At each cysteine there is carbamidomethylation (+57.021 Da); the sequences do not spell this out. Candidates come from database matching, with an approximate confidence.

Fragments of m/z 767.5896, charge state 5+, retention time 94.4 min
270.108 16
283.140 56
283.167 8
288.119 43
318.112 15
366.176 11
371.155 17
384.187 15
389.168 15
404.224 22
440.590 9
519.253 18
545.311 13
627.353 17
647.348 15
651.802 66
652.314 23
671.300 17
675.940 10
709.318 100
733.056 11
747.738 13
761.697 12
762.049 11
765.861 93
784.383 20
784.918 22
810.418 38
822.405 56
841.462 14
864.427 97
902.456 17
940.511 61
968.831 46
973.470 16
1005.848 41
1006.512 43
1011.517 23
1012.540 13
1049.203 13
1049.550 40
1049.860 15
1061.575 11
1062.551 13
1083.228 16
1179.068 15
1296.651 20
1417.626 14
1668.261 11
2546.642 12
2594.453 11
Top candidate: AGTATDATIQSLLPHLEKDDILIDGGNTYYKDTQR
Confidence in the match: 0.90
Not ruled out: none
Mods: none; Calculated mass: 3832.9119 Da; Precursor error: -0.1 ppm; Share of listed intensity explained: 61%; Measured neutral mass: 3832.912 Da
Assigned peaks:
404.224 y3
519.253 y4
647.348 y5
810.418 y6
973.470 y7
651.802 y11²⁺
1417.626 y12
709.318 y12²⁺
765.861 y13²⁺
822.405 y14²⁺
1179.068 y20²⁺
864.427 y22³⁺
968.831 y25³⁺
1011.517 y26³⁺
1049.203 y27³⁺
283.140 b4-H2O
384.187 b5-H2O
671.300 b8-H2O
784.383 b9-H2O
270.108 int ATD-H2O
288.119 int ATD
389.168 int TATD

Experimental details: The study covers Escherichia coli and Bacillus subtilis subsp. subtilis 6051-HGW. Sample details: strain: ATCC 6051; material: cells; medium: Bacillus minimal medium with glucose; treatment: glucose-2-13C labeling; dose: 0% 13C2 glucose (natural abundance). The proteins underwent trypsin digestion. Tandem mass spectra were obtained on Q Exactive Plus by means of HCD fragmentation.